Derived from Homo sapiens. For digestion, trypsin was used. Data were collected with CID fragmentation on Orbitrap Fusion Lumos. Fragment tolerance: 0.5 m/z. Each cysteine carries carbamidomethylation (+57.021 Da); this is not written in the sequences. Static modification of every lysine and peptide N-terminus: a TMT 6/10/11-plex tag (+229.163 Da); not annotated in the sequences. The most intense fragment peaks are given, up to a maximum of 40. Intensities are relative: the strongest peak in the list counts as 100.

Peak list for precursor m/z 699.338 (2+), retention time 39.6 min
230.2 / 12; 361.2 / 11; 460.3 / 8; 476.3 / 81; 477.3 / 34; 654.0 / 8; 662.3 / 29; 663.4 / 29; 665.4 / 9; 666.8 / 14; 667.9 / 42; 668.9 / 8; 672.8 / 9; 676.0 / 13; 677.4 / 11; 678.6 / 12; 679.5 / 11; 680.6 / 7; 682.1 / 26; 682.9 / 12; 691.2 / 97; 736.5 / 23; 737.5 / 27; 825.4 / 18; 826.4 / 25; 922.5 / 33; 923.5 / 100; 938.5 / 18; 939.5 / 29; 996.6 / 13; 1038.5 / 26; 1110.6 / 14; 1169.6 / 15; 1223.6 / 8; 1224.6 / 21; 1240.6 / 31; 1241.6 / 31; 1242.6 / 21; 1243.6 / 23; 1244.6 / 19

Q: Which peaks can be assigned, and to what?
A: 460.3 (y4); 736.5 (y6); 922.5 (y8); 361.2 (b1); 476.3 (b2); 662.3 (b4); 825.4 (b5); 938.5 (b6); 1223.6 (b9); 691.2 (p-17^2); 477.3 (b2 iso1)

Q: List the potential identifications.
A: MDGEYLGNNR 0.99

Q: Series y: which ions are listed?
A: y4, y6 and y8.

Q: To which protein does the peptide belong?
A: Msx2-interacting protein (SPEN, Q96T58), residues 496 to 505.

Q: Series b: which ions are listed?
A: b1, b2, b4, b5, b6 and b9.

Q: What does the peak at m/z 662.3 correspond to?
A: The identity of the m/z 662.3 peak is b4: the first 4 residues (MDGE), charge 1+.